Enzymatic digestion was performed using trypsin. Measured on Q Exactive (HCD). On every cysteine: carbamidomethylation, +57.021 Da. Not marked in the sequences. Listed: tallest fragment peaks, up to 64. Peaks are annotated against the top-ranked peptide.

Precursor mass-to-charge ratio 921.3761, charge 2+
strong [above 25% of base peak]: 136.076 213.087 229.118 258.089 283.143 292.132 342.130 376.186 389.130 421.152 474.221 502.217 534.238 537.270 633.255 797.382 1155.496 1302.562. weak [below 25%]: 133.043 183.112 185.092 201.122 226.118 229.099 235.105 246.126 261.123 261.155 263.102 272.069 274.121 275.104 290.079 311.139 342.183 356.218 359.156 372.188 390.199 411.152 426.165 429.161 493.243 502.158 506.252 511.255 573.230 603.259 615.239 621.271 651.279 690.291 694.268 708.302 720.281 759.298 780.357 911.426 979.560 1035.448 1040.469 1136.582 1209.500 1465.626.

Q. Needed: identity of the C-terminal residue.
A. The residue is leucine or isoleucine (L/I).

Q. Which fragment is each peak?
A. {"133.043": "a1", "136.076": "imm. Y", "258.089": "b2", "274.121": "y2-H2O", "292.132": "y2", "342.130": "internal-PDE", "342.183": "internal-PMI", "389.130": "b3", "421.152": "internal-PCY", "429.161": "internal-SPDE", "474.221": "a4", "502.158": "internal-PDEC", "502.217": "b4", "534.238": "internal-IPCY", "615.239": "y5-H2O", "621.271": "internal-PCYIS", "633.255": "y5", "708.302": "internal-PCYISS", "720.281": "y6", "759.298": "b6", "1035.448": "b8", "1209.500": "b10"}

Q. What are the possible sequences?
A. CPMIPCYISSPDECL (confidence 0.90)

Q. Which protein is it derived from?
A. Metalloproteinase inhibitor 2 (Timp2, P25785), residues 159 to 173.